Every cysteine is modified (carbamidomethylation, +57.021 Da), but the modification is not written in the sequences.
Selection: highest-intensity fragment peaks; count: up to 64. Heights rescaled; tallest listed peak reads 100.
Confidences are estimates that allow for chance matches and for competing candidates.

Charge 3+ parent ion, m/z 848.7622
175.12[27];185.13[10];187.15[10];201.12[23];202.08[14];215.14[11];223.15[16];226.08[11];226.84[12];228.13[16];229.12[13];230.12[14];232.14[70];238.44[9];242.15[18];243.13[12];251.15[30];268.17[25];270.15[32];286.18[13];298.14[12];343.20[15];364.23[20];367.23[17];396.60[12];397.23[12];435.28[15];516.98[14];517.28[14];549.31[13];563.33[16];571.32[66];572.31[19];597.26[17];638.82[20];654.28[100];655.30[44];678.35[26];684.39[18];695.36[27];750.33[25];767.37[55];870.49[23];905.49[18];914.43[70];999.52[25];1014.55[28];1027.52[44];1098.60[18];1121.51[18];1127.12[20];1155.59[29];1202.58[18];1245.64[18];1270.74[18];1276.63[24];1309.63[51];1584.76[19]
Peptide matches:
1. LHIAQDINQENLQLFLGSYN(deam)GR, 0.98
Chemical formula: C112H174N32O36
Backbone bonds with an ion: 16 of 21
Source protein: Protein NDRG3 (Ndrg3, Q9QYF9)
Precursor neutral mass: 2543.265 Da
Residues the ladder does not order: L1-H2, I7-N8, E10-N11, S18-N20
Peak assignments:
175.12[27] = y1;185.13[10] = int(IA);187.15[10] = ?;201.12[23] = int(DI-28);202.08[14] = ?;215.14[11] = ?;223.15[16] = a2;226.08[11] = ?;226.84[12] = ?;228.13[16] = int(IN);229.12[13] = int(DI);230.12[14] = ?;232.14[70] = y2;238.44[9] = ?;242.15[18] = int(LQ);243.13[12] = ?;251.15[30] = b2;268.17[25] = ?;270.15[32] = ?;286.18[13] = ?;298.14[12] = ?;343.20[15] = ?;364.23[20] = b3;367.23[17] = ?;396.60[12] = ?;397.23[12] = ?;435.28[15] = b4;516.98[14] = ?;517.28[14] = b9^2+;549.31[13] = ?;563.33[16] = b5;571.32[66] = ?;572.31[19] = ?;597.26[17] = y5;638.82[20] = b11^2+;654.28[100] = y6;655.30[44] = ?;678.35[26] = b6;684.39[18] = ?;695.36[27] = b12^2+;750.33[25] = ?;767.37[55] = y7;870.49[23] = ?;905.49[18] = b8;914.43[70] = y8;999.52[25] = ?;1014.55[28] = ?;1027.52[44] = y9;1098.60[18] = ?;1121.51[18] = ?;1127.12[20] = ?;1155.59[29] = y10;1202.58[18] = ?;1245.64[18] = ?;1270.74[18] = ?;1276.63[24] = b11;1309.63[51] = ?;1584.76[19] = ?

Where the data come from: The sample was sourced from Mus musculus. Sample details: material: brain tryptic digest; dose: 100 ng peptide injected. Cleavage enzyme: trypsin. Peptides were fragmented with HCD and the spectra were recorded on Q Exactive.